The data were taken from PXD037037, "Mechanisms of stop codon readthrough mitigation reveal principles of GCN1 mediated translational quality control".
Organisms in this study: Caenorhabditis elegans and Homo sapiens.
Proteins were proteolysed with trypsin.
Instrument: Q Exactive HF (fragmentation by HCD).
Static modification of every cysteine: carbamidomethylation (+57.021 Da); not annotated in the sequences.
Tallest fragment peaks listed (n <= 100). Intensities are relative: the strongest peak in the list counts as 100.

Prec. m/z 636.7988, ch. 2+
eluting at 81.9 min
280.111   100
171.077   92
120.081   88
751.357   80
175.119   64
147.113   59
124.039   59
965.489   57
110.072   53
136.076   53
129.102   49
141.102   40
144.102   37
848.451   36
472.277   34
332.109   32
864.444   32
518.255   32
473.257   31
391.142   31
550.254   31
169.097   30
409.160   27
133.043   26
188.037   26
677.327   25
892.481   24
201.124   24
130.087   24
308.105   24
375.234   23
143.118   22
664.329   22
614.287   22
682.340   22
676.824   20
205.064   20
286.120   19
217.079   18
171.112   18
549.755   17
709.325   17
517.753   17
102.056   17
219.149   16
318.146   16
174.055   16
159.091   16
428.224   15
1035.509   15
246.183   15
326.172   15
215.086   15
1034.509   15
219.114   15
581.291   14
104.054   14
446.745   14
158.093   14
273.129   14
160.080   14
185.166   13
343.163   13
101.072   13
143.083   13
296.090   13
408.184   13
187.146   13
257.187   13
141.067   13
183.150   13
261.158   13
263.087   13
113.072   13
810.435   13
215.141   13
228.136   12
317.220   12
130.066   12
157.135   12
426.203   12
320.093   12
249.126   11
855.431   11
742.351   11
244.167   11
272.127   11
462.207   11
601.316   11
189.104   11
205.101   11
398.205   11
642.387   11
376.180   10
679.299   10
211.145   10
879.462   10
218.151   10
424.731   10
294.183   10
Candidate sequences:
1. CFTLSSSDISR (99%)
Elemental formula: C52H85N15O20S | Theoretical neutral mass: 1271.5816 Da | Intensity explained: 26% | Bond coverage: 6 of 10 | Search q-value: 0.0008 | Source protein: DFDF domain-containing protein (edc-3, Q21740) | Species: Caenorhabditis elegans | Stretches of unproven order: C1-F2, S6-D8, I9-S10
Fragment annotation:
- 120.081: F immonium
- 133.043: a1
- 158.093: y1-NH3
- 175.119: y1
- 280.111: a2
- 308.105: b2
- 375.234: y3
- 376.180: y7++
- 391.142: b3-H2O
- 409.160: b3
- 664.329: y6
- 751.357: y7
- 864.444: y8
- 965.489: y9